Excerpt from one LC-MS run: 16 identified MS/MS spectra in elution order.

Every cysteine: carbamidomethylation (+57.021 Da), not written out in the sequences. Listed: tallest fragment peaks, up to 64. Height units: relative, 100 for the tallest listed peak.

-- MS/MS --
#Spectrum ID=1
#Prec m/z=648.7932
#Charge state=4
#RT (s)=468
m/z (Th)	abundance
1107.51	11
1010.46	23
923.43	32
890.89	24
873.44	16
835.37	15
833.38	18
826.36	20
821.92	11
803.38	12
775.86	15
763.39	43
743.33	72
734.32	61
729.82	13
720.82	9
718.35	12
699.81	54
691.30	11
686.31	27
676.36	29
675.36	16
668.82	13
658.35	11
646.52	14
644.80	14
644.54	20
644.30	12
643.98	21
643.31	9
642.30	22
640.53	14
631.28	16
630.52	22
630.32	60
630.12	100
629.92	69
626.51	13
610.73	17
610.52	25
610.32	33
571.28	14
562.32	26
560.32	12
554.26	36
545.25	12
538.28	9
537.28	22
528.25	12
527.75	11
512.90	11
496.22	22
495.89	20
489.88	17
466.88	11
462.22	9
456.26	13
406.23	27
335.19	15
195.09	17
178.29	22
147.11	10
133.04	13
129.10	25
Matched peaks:
147.11,y1 +K
335.19,y3 +ST
406.23,y4 +A
562.32,y6 +GV
676.36,y7 +N
763.39,y8 +S
923.43,y9 +C
462.22,y9^2
1010.46,y10 +S
1107.51,y11 +P
554.26,y11^2
195.09,b2 +HG
803.38,b8
642.30,b13^2
699.81,b14^2 +D
466.88,b14^3
743.33,b15^2 +S
495.89,b15^3
835.37,b17^2 +PS
129.10,y1-H2O
658.35,y7-H2O
545.25,y11-H2O^2
691.30,b14-NH3^2
734.32,b15-H2O^2
826.36,b17-H2O^2
644.54,prec-NH3^4
133.04,immonium C(cam)
496.22,b15^3 M+1
644.80,prec-NH3^4 M+1
ID: HGPSSSHIHNTGADSPSCSNGVASTK (99%)

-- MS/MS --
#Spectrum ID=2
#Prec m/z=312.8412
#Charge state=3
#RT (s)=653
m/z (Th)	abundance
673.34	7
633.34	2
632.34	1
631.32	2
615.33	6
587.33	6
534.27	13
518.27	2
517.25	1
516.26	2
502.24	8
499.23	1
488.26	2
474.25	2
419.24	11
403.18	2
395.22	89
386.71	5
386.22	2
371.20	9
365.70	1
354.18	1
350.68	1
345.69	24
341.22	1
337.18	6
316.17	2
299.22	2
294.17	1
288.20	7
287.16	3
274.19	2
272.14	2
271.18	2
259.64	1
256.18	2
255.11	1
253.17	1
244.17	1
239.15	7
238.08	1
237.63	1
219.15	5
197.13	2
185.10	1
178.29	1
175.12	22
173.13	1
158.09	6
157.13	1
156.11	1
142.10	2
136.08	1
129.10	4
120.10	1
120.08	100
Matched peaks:
175.12,y1 +R
288.20,y2 +I
419.24,y3 +M
534.27,y4 +D
345.69,y5^2 +R
395.22,y6^2 +V
518.27,b4
259.64,b4^2
158.09,y1-NH3
271.18,y2-NH3
516.26,y4-H2O
673.34,y5-NH3
337.18,y5-NH3^2
386.71,y6-NH3^2
386.22,b3-NH3
219.15,a2
256.18,int. VR
272.14,int. RD
371.20,int. VRD
403.18,int. RDM
502.24,int. VRDM
120.08,immonium F
ID: FVRDMIR (99%)

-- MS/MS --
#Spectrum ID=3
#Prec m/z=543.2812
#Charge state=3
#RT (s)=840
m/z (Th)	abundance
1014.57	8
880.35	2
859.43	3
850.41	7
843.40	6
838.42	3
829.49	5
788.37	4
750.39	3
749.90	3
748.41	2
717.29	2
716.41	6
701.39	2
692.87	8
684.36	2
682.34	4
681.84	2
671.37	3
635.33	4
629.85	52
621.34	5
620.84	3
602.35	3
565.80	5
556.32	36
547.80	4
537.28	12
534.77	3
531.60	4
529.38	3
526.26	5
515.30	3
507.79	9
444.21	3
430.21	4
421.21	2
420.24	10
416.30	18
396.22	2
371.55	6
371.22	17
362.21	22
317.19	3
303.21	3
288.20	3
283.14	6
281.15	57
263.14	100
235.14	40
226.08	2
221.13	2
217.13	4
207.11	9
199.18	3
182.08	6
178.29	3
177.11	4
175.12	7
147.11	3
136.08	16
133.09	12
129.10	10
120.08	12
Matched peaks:
175.12,y1 +R
303.21,y2 +K
416.30,y3 +L
529.38,y4 +L
692.87,y11^2
749.90,y12^2 +N
684.36,y11-NH3^2
226.08,b2-H2O
717.29,b6-H2O
880.35,b7-H2O
537.28,prec-H2O^3
136.08,immonium Y
750.39,y12^2 M+1
ID: ENYDRGYSNLLKR (90%)

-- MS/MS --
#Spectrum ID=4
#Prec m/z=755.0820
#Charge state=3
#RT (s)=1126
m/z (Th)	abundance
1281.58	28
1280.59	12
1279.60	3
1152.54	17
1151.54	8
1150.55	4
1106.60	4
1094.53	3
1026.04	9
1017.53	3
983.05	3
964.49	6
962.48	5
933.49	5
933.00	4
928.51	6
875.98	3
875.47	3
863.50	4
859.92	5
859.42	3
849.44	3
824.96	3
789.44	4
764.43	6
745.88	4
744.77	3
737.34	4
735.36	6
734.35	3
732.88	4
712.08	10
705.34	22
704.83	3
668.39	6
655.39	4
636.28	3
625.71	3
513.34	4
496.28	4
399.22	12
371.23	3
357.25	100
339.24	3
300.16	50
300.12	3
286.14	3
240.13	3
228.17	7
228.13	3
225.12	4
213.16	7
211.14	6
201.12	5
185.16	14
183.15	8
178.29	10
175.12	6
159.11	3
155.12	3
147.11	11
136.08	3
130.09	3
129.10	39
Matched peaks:
147.11,y1 +K
928.51,y8
732.88,y13^2
789.44,y14^2 +L
824.96,y15^2 +A
875.47,y16^2 +T
933.00,y17^2 +D
1026.04,y19^2 +SV
213.16,b2 +VL
129.10,y1-H2O
130.09,y1-NH3
1017.53,y19-NH3^2
496.28,b5-H2O
185.16,a2
ID: VLSVDTALSIQAHPNKELAEK (90%)

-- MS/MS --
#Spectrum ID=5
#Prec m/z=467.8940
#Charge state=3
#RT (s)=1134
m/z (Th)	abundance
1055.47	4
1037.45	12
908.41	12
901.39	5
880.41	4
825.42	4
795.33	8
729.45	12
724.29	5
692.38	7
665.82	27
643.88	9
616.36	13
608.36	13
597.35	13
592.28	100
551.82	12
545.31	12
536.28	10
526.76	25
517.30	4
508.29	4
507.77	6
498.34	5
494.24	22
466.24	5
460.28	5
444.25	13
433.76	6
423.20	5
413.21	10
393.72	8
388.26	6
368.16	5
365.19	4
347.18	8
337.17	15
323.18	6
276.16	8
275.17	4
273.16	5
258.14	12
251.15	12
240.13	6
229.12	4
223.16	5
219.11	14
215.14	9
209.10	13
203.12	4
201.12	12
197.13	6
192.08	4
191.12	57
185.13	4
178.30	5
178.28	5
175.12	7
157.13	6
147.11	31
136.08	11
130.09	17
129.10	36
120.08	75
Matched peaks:
147.11,y1 +K
276.16,y2 +E
460.28,y4 +AL
526.76,y8^2
592.28,y9^2 +M
665.82,y10^2 +F
219.11,b2 +AF
129.10,y1-H2O
130.09,y1-NH3
258.14,y2-H2O
191.12,a2
157.13,int. AL-CO
185.13,int. AL
120.08,immonium F
ID: AFMCRFEALEK (99%)

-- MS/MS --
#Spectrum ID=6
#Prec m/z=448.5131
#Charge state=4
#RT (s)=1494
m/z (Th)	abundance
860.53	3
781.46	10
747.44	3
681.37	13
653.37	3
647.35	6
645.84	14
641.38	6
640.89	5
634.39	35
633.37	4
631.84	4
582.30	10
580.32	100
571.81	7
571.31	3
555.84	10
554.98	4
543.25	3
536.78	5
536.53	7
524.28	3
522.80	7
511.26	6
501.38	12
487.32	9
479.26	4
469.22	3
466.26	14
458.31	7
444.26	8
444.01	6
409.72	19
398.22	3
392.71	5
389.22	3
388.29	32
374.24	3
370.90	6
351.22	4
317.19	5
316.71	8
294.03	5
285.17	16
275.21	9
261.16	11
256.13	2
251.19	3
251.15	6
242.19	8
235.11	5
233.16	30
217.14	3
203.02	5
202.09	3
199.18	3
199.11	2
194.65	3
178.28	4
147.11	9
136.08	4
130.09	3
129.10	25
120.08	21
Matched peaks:
147.11,y1 +K
275.21,y2 +K
388.29,y3 +L
194.65,y3^2
501.38,y4 +I
251.19,y4^2
316.71,y5^2 +M
747.44,y6 +D
860.53,y7 +L
555.84,y9^2 +HL
370.90,y9^3
640.89,y11^2 +AV
285.17,b2 +RQ
511.26,b4 +PE
256.13,b4^2
582.30,b5 +A
681.37,b6 +V
409.72,b7^2 +H
466.26,b8^2 +L
522.80,b9^2 +L
580.32,b10^2 +D
645.84,b11^2 +M
129.10,y1-H2O
130.09,y1-NH3
571.31,b10-H2O^2
571.81,b10-NH3^2
653.37,a6
444.01,prec-H2O^4
444.26,prec-NH3^4
242.19,int. LK
251.15,int. HL
479.26,int. HLLD
647.35,int. PEAVHL
ID: RQPEAVHLLDMILKK (99%)

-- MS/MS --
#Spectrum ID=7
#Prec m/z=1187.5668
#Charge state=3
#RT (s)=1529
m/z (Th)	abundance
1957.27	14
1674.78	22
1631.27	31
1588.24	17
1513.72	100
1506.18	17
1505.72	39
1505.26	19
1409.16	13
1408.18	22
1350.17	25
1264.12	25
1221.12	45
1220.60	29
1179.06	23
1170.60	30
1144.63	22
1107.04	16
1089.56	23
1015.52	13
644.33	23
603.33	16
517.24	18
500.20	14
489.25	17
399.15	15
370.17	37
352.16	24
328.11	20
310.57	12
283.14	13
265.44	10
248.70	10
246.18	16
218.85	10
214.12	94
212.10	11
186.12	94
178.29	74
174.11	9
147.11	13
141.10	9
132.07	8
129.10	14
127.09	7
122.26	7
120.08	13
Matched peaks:
147.11,y1 +K
246.18,y2 +V
603.33,y5 +EDI
1089.56,y9
1220.60,y21^2
1264.12,y22^2 +S
1350.17,y24^2 +AT
1513.72,y27^2 +PDD
214.12,b2 +NV
129.10,y1-H2O
1170.60,y10-H2O
1107.04,y19-NH3^2
283.14,b3-H2O
370.17,b4-H2O
517.24,b5-H2O
186.12,a2
328.11,int. PDD
399.15,int. PDDA
120.08,immonium F
ID: NVSSFPDDATSPLQENRNNQGTVNWSVEDIVK (90%)

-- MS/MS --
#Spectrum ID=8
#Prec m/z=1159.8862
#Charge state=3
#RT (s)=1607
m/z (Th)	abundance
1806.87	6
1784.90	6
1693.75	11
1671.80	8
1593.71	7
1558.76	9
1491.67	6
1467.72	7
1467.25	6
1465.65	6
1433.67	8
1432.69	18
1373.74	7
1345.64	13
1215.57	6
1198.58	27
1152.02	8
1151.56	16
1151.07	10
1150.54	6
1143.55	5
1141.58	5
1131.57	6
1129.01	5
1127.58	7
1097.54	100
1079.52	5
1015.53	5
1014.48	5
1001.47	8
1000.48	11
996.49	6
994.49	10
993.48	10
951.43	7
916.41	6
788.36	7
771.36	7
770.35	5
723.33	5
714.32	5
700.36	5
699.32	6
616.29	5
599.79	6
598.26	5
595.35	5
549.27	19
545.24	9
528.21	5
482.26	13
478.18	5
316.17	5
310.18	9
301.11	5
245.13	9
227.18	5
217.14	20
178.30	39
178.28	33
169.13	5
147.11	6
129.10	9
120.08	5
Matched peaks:
147.11,y1 +K
310.18,y2 +Y
482.26,y4 +TA
595.35,y5 +L
1000.48,y9
1097.54,y10 +P
549.27,y10^2
1198.58,y11 +T
599.79,y11^2
1345.64,y12 +F
1432.69,y13 +S
1693.75,y15 +TC
1806.87,y16 +I
1131.57,y20^2
245.13,b2 +IM
316.17,b3 +A
545.24,b5 +DN
723.33,b13^2
1671.80,b15 +II
1784.90,b16 +I
129.10,y1-H2O
1079.52,y10-H2O
528.21,b5-NH3
714.32,b13-H2O^2
771.36,b14-NH3^2
1014.48,b18-H2O^2
217.14,a2
227.18,int. II
301.11,int. ADN
120.08,immonium F
ID: IMADNPSWDGEKTIIITCSFTPGSCTLTAYK (99%)

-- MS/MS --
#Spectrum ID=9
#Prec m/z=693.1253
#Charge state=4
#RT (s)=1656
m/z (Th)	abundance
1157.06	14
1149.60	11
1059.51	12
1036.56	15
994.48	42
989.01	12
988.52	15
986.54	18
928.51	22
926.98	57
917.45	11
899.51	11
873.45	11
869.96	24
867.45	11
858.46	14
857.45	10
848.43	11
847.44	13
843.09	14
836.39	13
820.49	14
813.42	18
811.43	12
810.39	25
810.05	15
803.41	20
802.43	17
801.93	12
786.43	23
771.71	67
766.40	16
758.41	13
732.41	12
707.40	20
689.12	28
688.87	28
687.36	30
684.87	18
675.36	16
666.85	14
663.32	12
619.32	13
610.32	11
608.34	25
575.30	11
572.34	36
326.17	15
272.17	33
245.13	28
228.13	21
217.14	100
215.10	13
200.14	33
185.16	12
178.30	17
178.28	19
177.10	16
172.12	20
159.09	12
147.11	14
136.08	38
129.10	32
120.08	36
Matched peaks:
147.11,y1 +K
572.34,y5
687.36,y6 +D
786.43,y7 +V
899.51,y8 +L
986.54,y9 +S
1149.60,y10 +Y
575.30,y10^2
675.36,b12^2
129.10,y1-H2O
200.14,y2-H2O
758.41,y14-H2O^2
858.46,y16-NH3^2
666.85,b12-NH3^2
766.40,b14-H2O^2
801.93,b15-H2O^2
802.43,b15-NH3^2
926.98,b17-H2O^2
688.87,prec-NH3^4
136.08,immonium Y
689.12,prec-NH3^4 M+1
ID: QNSKDIHTLAQLISAYSLVDPEKAK (90%)

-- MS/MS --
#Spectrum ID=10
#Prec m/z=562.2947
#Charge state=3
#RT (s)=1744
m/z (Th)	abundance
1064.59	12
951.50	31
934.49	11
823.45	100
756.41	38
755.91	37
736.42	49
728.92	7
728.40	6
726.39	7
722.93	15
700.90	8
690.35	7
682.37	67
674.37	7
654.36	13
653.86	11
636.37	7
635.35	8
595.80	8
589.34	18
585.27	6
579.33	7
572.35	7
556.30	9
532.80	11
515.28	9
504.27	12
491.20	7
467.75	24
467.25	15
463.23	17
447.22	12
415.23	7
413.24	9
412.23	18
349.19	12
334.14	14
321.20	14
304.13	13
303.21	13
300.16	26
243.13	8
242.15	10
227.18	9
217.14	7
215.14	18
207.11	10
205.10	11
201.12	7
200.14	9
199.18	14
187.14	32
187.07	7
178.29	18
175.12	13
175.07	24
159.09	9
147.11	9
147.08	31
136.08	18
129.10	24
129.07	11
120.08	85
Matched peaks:
175.12,y1 +R
303.21,y2 +K
579.33,y4 +FE
726.39,y5 +F
823.45,y6 +P
412.23,y6^2
951.50,y7 +Q
1064.59,y8 +I
532.80,y8^2
589.34,y9^2 +L
653.86,y10^2 +E
682.37,y11^2 +G
755.91,y12^2 +F
504.27,y12^3
175.07,b2 +SS
415.23,y3-NH3
467.25,y7-H2O^2
467.75,y7-NH3^2
304.13,b3-H2O
147.08,a2
556.30,prec-H2O^3
187.07,int. GE
199.18,int. LI-CO
205.10,int. FG
215.14,int. EL-CO
227.18,int. LI
242.15,int. IQ
243.13,int. EL
300.16,int. GEL
334.14,int. FGE
413.24,int. GELI
447.22,int. FGEL
120.08,immonium F
654.36,y10^2 M+1
756.41,y12^2 M+1
ID: SSFGELIQPFFEKR (99%)

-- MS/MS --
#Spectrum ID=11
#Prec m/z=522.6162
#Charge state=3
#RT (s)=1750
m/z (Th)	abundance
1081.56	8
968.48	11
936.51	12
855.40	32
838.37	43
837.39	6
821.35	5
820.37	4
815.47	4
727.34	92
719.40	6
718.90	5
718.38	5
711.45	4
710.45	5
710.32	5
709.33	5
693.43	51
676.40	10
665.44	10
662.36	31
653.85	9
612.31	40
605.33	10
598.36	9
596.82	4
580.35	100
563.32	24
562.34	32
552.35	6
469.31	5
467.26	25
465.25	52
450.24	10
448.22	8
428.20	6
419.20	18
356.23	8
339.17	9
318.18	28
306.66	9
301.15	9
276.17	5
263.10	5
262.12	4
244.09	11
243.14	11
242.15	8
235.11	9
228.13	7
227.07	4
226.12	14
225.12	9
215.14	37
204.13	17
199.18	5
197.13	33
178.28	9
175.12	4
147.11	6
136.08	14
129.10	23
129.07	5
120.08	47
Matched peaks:
147.11,y1 +K
318.18,y3 +GN
719.40,y13^2
242.15,b2 +QI
936.51,b8
129.10,y1-H2O
301.15,y3-NH3
612.31,y6-H2O
306.66,y6-H2O^2
653.85,y12-H2O^2
225.12,b2-NH3
120.08,immonium F
ID: QIIFSSLFSPQGNK (90%)

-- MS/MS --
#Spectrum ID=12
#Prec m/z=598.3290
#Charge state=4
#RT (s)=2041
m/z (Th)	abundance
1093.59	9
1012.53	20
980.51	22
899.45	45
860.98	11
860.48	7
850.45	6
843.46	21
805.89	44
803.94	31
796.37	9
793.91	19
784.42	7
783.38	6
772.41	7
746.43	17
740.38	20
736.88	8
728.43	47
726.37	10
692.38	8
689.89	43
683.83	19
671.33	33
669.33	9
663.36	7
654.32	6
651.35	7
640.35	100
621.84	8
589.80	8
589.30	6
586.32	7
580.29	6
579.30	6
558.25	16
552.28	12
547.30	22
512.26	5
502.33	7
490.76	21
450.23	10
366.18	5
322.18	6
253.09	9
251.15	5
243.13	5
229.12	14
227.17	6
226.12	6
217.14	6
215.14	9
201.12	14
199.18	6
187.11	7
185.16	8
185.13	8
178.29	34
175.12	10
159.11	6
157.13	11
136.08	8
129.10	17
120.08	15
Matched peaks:
175.12,y1 +R
502.33,y4 +TLL
728.43,y6 +PE
843.46,y7 +D
980.51,y8 +H
490.76,y8^2
547.30,y9^2 +L
640.35,y11^2 +SV
689.89,y12^2 +V
746.43,y13^2 +L
803.94,y14^2 +D
860.48,y15^2 +L
558.25,b5
671.33,b6 +I
784.42,b7 +L
899.45,b8 +D
450.23,b8^2
1012.53,b9 +L
159.11,int. VS-CO
187.11,int. VS
199.18,int. IL-CO
201.12,int. DI-CO
215.14,int. TL
227.17,int. IL
229.12,int. DI
251.15,int. LH
253.09,int. HD
366.18,int. LHD
860.98,y15^2 M+1
ID: AKDQDILDLVSVLHDPETLLR (99%)

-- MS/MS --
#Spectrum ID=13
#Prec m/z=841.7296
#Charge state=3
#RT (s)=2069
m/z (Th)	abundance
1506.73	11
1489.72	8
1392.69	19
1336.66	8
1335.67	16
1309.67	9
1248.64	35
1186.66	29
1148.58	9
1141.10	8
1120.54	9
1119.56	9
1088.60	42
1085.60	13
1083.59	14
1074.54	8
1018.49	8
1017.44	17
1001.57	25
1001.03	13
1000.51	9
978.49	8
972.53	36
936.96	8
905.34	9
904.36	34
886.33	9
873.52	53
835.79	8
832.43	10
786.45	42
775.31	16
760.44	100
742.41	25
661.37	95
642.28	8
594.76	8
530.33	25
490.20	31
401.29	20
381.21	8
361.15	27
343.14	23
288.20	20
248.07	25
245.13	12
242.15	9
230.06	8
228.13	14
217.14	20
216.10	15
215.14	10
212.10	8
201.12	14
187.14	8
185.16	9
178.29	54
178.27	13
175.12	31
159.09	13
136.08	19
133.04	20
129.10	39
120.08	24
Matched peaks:
175.12,y1 +R
288.20,y2 +L
401.29,y3 +L
530.33,y4 +E
661.37,y5 +M
760.44,y6 +V
873.52,y7 +L
1001.57,y8 +Q
1088.60,y9 +S
1248.64,y10 +C
1335.67,y11 +S
1392.69,y12 +G
1506.73,y13 +N
248.07,b2 +CS
361.15,b3 +L
490.20,b4 +E
775.31,b7 +GPM
904.36,b8 +E
1017.44,b9 +L
742.41,y6-H2O
1489.72,y13-NH3
230.06,b2-H2O
343.14,b3-H2O
886.33,b8-H2O
133.04,a1
201.12,int. SL
216.10,int. SQ
228.13,int. LN
242.15,int. QL
ID: CSLEGPMELNGSCSQLVMELLR (99%)

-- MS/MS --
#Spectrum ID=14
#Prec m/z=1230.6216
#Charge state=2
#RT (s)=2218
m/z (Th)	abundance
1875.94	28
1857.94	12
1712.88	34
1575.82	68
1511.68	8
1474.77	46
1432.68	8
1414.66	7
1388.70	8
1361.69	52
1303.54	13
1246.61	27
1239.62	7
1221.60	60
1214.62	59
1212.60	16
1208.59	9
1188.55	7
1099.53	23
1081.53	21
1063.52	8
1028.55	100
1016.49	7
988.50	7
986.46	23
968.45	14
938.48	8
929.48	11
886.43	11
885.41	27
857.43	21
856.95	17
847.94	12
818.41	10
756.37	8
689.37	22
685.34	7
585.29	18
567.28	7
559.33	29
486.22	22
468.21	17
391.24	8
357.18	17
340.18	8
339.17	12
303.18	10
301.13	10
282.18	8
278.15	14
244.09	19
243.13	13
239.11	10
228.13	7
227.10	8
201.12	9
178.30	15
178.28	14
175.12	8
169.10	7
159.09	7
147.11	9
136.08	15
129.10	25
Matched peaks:
175.12,y1 +R
303.18,y3 +AG
689.37,y6 +WTV
818.41,y7 +E
1028.55,y9 +PL
1214.62,y10 +W
1361.69,y11 +F
1474.77,y12 +L
1575.82,y13 +T
1712.88,y14 +H
856.95,y14^2
1875.94,y15 +Y
938.48,y15^2
244.09,b2 +EN
357.18,b3 +L
486.22,b4 +E
585.29,b5 +V
885.41,b7 +YH
986.46,b8 +T
1099.53,b9 +L
1246.61,b10 +F
1432.68,b11 +W
886.43,b14^2 +PLE
847.94,y14-H2O^2
1857.94,y15-H2O
929.48,y15-H2O^2
339.17,b3-H2O
468.21,b4-H2O
567.28,b5-H2O
968.45,b8-H2O
1081.53,b9-H2O
1414.66,b11-H2O
756.37,b12-H2O^2
1221.60,prec-H2O^2
201.12,int. TV
228.13,int. NL
239.11,int. HT
243.13,int. LE
301.13,int. YH
340.18,int. PLE
136.08,immonium Y
159.09,immonium W
ID: ENLEVYHTLFWPLEWTVAGR (99%)

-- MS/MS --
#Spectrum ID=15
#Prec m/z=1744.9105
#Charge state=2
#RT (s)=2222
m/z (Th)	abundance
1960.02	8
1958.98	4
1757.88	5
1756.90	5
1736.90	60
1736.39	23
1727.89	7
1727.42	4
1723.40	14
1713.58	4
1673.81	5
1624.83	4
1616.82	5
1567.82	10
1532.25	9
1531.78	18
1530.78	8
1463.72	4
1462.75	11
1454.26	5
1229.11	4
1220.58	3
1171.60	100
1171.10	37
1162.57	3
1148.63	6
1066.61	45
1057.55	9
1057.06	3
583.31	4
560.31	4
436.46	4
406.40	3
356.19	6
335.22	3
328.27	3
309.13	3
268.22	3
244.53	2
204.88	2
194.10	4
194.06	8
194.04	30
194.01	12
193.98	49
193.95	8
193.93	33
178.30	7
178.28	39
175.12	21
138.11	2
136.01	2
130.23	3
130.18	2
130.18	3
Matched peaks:
175.12,y1 +R
560.31,y5
1066.61,y9
1530.78,y12 +WYD
1756.90,y14 +PE
1057.06,y17^2 +VTR
1171.10,y19^2 +VE
356.19,b3 +LQN
1148.63,b11
1162.57,y19-NH3^2
1736.39,prec-NH3^2
583.31,int. PGTVID
1171.60,y19^2 M+1
1736.90,prec-NH3^2 M+1
ID: LQNPLPGTVIDVEVTRPEWYDFFIVSQAVR (90%)

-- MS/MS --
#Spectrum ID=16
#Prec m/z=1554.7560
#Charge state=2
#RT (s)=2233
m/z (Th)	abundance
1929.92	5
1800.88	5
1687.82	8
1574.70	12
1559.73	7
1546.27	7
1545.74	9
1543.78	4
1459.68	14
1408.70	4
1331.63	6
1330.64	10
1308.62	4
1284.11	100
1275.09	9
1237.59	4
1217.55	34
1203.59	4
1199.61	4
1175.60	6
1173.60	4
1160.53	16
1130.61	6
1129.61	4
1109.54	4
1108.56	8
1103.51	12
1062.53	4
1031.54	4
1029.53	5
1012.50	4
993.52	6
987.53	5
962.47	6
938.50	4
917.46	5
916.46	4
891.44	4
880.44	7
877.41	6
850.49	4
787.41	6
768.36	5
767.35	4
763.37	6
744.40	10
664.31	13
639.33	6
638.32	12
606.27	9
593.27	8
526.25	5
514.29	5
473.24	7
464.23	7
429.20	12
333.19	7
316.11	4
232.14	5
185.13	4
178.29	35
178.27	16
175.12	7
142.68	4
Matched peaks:
175.12,y1 +R
232.14,y2 +G
333.19,y3 +T
464.23,y4 +M
593.27,y5 +E
664.31,y6 +A
763.37,y7 +V
877.41,y8 +N
1103.51,y10 +PE
1160.53,y11 +G
1217.55,y12 +G
1330.64,y13 +L
1459.68,y14 +E
1574.70,y15 +D
1800.88,y17 +LI
1929.92,y18 +E
1284.11,y24^2
185.13,b2 +LA
429.20,b4 +ED
639.33,b6 +LP
1308.62,b12
1331.63,y25-H2O^2
1545.74,prec-H2O^2
316.11,int. AED
638.32,int. PPNTLD
ID: LAEDLPPNTLDELIDELGGPENVAEMTGR (99%)

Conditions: Species of origin: Mus musculus. The study asks how the NMD endonuclease SMG6 acts in male germ cells and whether it links to the chromatoid body and the piRNA pathway. Testis lysates from adult mice were immunoprecipitated with anti-SMG6, anti-SMG7 or rabbit IgG control, and the bound proteins were identified by mass spectrometry. Experimental condition: material: chromatoid body from testis; genotype: Smg6 germ-cell conditional knockout (Ngn3-Cre); extract: DDX4 immunoprecipitation (chromatoid body isolation). Peptides were produced with trypsin as the protease. The instrument in this experiment was LTQ Orbitrap Elite; ions were fragmented by HCD.